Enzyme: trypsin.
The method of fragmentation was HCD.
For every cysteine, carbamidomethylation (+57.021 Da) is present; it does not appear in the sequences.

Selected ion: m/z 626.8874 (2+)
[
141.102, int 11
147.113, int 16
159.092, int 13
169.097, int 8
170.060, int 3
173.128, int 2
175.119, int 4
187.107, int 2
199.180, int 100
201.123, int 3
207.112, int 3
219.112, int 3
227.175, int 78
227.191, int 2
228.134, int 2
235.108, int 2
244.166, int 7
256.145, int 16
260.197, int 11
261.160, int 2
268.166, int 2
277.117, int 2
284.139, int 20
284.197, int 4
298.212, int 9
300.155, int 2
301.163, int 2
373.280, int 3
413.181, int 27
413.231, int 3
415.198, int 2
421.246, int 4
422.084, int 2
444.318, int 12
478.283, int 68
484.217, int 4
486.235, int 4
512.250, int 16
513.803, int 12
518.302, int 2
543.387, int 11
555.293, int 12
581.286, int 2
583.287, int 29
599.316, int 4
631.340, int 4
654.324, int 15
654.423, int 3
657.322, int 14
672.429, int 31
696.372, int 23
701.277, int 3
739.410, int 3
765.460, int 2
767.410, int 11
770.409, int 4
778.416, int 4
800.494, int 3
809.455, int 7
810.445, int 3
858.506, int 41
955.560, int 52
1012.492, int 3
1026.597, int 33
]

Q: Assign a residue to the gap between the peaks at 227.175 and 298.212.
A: Gap: 71.037 | Match: alanine (A) | Residue mass: 71.037

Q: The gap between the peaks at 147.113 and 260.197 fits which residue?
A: That is a gap of 113.084, so it matches leucine or isoleucine (L/I) (residue mass 113.084).

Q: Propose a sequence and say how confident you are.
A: LIAPWEVAILK, probability 99%

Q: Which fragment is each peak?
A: a2 199.18, b2 227.18, y8²⁺ 478.28, y8 955.56, y7 858.51, y9 1026.60, y6 672.43, internal-PWEVA 583.29, internal-PWE 413.18, internal-PWEVAI 696.37, internal-PW 284.14, internal-PWEV 512.25, internal-PW-CO 256.15, y1 147.11, Imm-W 159.09, y9²⁺ 513.80, y4 444.32, internal-AP-CO 141.10, y5 543.39, y2 260.20, b3 298.21, internal-AP 169.10, b7 809.46, y7-NH3²⁺ 421.25, internal-VAI 284.20, internal-APWE 484.22, internal-WEVA 486.24, y6-H2O 654.42, y3 373.28, internal-EVA 300.16, internal-WEV 415.20

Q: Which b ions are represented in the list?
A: b2, b3 and b7.

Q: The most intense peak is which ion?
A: The peak at m/z 199.180 is a2: the first 2 residues (LI), charge 1+, minus CO.

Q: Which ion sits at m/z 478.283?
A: m/z 478.283, ion y8²⁺, the last 8 residues (PWEVAILK), charge 2+.

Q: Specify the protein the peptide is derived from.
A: Ribosome-recycling factor (frr, P61302, Bdellovibrio bacteriovorus), residues 67 to 77.